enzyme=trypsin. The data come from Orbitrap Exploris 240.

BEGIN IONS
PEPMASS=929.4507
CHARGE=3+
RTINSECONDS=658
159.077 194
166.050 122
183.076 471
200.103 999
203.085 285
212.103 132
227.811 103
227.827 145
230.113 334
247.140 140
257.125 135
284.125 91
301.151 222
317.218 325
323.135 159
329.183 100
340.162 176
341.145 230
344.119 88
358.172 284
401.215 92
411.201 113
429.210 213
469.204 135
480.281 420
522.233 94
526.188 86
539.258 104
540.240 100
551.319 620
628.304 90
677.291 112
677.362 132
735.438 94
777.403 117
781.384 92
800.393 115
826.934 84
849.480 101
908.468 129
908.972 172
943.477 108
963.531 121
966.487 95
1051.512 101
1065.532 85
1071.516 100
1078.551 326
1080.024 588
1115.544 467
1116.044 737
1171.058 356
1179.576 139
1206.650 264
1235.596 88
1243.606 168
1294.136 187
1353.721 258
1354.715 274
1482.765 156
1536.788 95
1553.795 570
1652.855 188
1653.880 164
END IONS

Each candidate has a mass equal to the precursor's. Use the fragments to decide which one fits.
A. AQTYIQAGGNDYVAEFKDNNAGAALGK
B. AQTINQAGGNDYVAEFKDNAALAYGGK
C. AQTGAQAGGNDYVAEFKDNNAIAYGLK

The answer is C, AQTGAQAGGNDYVAEFKDNNAIAYGLK. The matched b and y ions number 5 for A, 6 for B and 27 for C.

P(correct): 99%
Ion assignments:
- b2, 200.10
- y21++ M+1, 1116.04
- y5, 551.32
- y20++, 1080.02
- y14, 1553.80
- b2-NH3, 183.08
- y21++, 1115.54
- y4, 480.28
- y22-NH3++, 1171.06
- internal-QT, 230.11
- y10, 1078.55
- y3, 317.22
- b4, 358.17
- y12 M+1, 1354.72
- y11, 1206.65
- y12, 1353.72
- b4-NH3, 341.15
- b3, 301.15
- b5, 429.21
- internal-TG, 159.08
- y15, 1652.86
- y25++, 1294.14
- b4-H2O, 340.16
- y16++ M+1, 908.97
- y24++, 1243.61
- y13, 1482.77
- y22++, 1179.58
- internal-GAQ, 257.13
- y12++, 677.36
- internal-QT-H2O, 212.10
- y16++, 908.47
- y9, 963.53
- y14++, 777.40
- b5-H2O, 411.20
- b6-H2O, 539.26
- y8, 849.48
- y19++, 1051.51
- b6-NH3, 540.24
- y20-NH3++, 1071.52
- y14-NH3, 1536.79
- y7, 735.44
- a5, 401.22
- b3-NH3, 284.13
- b7, 628.30
- internal-DNN, 344.12
- y15++, 826.93